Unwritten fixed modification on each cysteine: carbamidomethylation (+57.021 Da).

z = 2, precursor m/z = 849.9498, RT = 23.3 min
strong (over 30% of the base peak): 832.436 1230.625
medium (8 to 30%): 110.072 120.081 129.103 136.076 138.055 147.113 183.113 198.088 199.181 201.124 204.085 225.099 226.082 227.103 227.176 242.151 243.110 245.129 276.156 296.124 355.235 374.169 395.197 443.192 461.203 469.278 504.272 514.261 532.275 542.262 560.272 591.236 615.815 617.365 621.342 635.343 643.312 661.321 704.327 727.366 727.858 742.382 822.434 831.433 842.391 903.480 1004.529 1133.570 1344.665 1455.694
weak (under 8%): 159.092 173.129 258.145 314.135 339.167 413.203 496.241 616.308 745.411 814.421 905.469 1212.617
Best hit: LLQNPETASQIDIEK - 99%
Formula: C73H123N19O27 | Calculated mass: 1697.8836 Da | Neutral mass: 1697.885 Da | Termini: one end was not made by the enzyme | Order not fixed by the main ion series: Q10-I11, D12-I13
Peak assignments:
129.10 → y1-H2O
147.11 → y1
199.18 → a2
227.10 → int. PE
227.18 → b2
242.15 → int. LQ
243.11 → int. QN
258.15 → y2-H2O
276.16 → y2
355.24 → b3
469.28 → b4
504.27 → y4
615.82 → y11^2
727.86 → y13-H2O^2
745.41 → y6
832.44 → y7
903.48 → y8
1004.53 → y9
1133.57 → y10
1212.62 → y11-H2O
1230.63 → y11
1344.67 → y12
1455.69 → y13-NH3

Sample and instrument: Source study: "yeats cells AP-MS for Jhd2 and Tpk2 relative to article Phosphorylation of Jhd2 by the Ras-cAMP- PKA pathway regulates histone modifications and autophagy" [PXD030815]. Sample origin: Saccharomyces cerevisiae. Proteolysis: trypsin. Instrument = Q Exactive HF; fragmentation = HCD.